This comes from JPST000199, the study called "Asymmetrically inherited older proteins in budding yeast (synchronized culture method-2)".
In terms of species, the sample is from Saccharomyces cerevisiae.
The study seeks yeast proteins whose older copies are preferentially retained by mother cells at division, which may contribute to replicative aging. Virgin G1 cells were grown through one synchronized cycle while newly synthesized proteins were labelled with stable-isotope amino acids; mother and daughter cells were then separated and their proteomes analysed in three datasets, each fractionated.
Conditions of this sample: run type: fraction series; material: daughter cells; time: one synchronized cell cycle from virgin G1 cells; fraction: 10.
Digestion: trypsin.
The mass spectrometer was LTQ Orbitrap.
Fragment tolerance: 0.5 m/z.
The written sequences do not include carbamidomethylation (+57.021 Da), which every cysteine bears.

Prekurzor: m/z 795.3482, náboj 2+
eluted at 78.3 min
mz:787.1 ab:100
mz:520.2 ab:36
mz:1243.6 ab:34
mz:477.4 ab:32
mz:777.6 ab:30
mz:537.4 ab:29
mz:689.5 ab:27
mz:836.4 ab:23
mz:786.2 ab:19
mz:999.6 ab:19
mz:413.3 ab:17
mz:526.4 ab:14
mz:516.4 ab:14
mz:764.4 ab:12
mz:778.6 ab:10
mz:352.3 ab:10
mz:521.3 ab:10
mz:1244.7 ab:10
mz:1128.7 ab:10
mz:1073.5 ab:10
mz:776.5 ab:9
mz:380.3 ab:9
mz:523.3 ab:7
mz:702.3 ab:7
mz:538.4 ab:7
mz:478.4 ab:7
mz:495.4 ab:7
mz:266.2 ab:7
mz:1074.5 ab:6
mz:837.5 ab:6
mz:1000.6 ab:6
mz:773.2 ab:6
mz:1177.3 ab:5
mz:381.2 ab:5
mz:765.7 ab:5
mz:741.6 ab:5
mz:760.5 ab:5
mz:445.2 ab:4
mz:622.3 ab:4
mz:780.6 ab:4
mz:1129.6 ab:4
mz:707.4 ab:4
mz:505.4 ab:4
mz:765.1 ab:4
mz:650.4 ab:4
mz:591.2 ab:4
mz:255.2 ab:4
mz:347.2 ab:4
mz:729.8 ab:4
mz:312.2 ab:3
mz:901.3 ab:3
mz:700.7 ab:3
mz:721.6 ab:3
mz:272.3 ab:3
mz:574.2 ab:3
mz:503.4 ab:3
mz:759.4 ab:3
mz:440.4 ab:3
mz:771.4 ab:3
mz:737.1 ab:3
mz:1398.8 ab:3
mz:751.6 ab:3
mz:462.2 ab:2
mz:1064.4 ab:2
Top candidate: WCDEYFYITHR
Confidence: 99%
Modified residues: only the fixed ones
Formula: C74H96N18O20S
Calculated mass: 1588.6769 Da
Cleavages seen: 8 of 10
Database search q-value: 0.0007
Protein: Oxygen-dependent coproporphyrinogen-III oxidase (HEM13, P11353)
Position in protein: 192-202
Neutral mass: 1588.682 Da
Order not fixed by the main ion series: W1-C2, H10-R11
Labelled peaks: 312.2 y2, 347.2 b2, 413.3 y3, 445.2 b3-NH3, 462.2 b3, 526.4 y4, 574.2 b4-NH3, 591.2 b4, 622.3 y9++, 689.5 y5, 786.2 precursor-H2O++, 836.4 y6, 837.5 y6 iso1, 901.3 b6, 999.6 y7, 1000.6 y7 iso1, 1064.4 b7, 1128.7 y8, 1129.6 y8 iso1, 1243.6 y9, 1244.7 y9 iso1